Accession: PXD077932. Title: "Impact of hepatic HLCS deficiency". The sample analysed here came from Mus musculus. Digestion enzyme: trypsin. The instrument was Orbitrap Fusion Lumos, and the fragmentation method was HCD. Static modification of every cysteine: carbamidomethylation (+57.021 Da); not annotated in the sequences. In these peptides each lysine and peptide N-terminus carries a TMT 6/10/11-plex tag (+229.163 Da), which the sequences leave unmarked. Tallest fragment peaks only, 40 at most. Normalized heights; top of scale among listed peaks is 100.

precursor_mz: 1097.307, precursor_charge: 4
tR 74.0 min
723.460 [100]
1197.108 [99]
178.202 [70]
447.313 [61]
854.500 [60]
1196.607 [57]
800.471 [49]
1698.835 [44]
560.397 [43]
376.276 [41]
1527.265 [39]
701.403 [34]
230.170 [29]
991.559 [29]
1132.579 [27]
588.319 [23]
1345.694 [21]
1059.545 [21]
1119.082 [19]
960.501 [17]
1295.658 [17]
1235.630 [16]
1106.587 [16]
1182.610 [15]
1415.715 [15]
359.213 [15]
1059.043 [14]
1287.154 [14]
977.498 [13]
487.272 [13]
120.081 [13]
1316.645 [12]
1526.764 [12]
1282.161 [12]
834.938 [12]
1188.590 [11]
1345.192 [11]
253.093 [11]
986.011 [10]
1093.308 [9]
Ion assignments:
376.276 → y1
447.313 → y2
560.397 → y3
723.460 → y4
854.500 → y5
991.559 → y6
1106.587 → y7
1235.630 → y8
359.213 → b1
487.272 → b3
588.319 → b4
701.403 → b5
800.471 → b6
960.501 → b7
1188.590 → b10
1316.645 → b11
1415.715 → b12
834.938 → b14++
1059.043 → b18++
1132.579 → b19++
1196.607 → b20++
1295.658 → b22++
1345.192 → b23++
1526.764 → b26++
1527.265 → y24-NH3++
1287.154 → b22-NH3++
253.093 → internal DH
120.081 → F immonium
230.170 → whole tag
1059.545 → b18++ isotope
1197.108 → b20++ isotope
1345.694 → b23++ isotope
Top hit: EGATLVCGGNQVPRPGFFFQPTVFTDVEDHMYIAK
Certainty: almost certain, 99%
Modifications: only the fixed ones | Chemical formula: C194[13C]8H303N47[15N]2O56S2 | Share of listed intensity explained: 83% | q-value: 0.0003 | Protein: Cytosolic 10-formyltetrahydrofolate dehydrogenase (Aldh1l1, Q8R0Y6) | Protein positions: 768-802 | Protein's organism: Mus musculus | Observed mass: 4385.199 Da | Stretches of unproven order: G2-A3, G8-N10, P13-R14, P15-F18, P21-T22, F24-D26